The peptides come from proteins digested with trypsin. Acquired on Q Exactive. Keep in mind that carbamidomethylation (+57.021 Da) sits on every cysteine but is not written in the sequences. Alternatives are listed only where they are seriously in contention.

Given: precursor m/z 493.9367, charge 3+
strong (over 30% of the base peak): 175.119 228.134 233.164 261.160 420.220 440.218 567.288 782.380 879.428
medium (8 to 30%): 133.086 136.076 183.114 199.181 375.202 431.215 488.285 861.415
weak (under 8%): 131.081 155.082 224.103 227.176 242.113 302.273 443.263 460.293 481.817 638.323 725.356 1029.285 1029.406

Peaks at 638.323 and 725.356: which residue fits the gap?
Gap of 87.033 observed, consistent with residue mass 87.032 for serine (S).

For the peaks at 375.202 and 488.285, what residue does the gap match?
Here the gap is 113.083, a match for leucine or isoleucine (L/I) with its residue mass of 113.084.

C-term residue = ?
Residue: arginine (R).

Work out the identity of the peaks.
155.082 [PG internal] | 175.119 [y(1)] | 199.181 [IL-CO internal] | 224.103 [PGS-H2O internal] | 227.176 [IL internal] | 228.134 [b(3)] | 233.164 [LF-CO internal] | 242.113 [PGS internal] | 261.160 [LF internal] | 375.202 [b(4)] | 420.220 [y(4)] | 431.215 [y(9)-H2O 2+] | 440.218 [y(9) 2+] | 460.293 [a(5)] | 488.285 [b(5)] | 567.288 [y(5)] | 638.323 [y(6)] | 725.356 [y(7)] | 782.380 [y(8)] | 861.415 [y(9)-H2O] | 879.428 [y(9)]

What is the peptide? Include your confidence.
GGLFILPGSAFGTSR, 0.99

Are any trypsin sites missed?
Missed cleavages: none.

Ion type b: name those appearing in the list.
b3, b4 and b5.